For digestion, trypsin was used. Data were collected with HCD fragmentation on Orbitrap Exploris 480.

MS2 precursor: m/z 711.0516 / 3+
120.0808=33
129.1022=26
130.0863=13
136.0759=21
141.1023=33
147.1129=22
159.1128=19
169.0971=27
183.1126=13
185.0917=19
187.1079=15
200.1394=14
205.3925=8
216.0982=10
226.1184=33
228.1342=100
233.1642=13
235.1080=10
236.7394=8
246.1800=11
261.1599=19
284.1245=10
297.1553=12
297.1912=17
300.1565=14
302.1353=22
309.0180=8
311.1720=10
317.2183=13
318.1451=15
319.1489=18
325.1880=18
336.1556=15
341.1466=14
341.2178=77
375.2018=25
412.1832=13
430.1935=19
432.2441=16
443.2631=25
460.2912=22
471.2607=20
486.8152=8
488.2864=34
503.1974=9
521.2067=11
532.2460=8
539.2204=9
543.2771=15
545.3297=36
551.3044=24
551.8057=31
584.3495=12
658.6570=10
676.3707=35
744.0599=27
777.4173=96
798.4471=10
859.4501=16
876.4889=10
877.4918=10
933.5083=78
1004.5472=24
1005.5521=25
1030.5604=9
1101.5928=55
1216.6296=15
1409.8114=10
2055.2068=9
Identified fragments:
mz,ion
147.1129,y(1)
246.1800,y(2)
317.2183,y(3)
159.1128,y(3)++
432.2441,y(4)
545.3297,y(5)
676.3707,y(6)
777.4173,y(7)
876.4889,y(8)
933.5083,y(9)
1004.5472,y(10)
1101.5928,y(11)
551.3044,y(11)++
1216.6296,y(12)
228.1342,b(2)
341.2178,b(3)
488.2864,b(4)
1030.5604,b(10)
129.1022,y(1)-H2O
130.0863,y(1)-NH3
471.2607,b(4)-NH3
584.3495,b(5)-NH3
798.4471,b(8)-H2O
200.1394,a(2)
460.2912,a(4)
141.1023,internal PA-CO
169.0971,internal PA
187.1079,internal SV
216.0982,internal GAS
226.1184,internal PAG
233.1642,internal LF-CO
261.1599,internal LF
284.1245,internal DPA
300.1565,internal IDA
302.1353,internal SVD
325.1880,internal PAGV
341.1466,internal DPAG
375.2018,internal NLF
120.0808,immonium F
551.8057,y(11)++ isotope
877.4918,y(8) isotope
1005.5521,y(10) isotope
Top hit: LNLFIGASVDPAGVTMIDAVK
Confidence in the match: 99%
Also possible: -
PTMs: none; Chemical formula: C96H159N23O29S; Monoisotopic mass: 2130.1395 Da; Precursor error: -3.1 ppm; Cleavages seen: 15 of 20; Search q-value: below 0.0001; Order taken from the database: L1-N2, I5-V9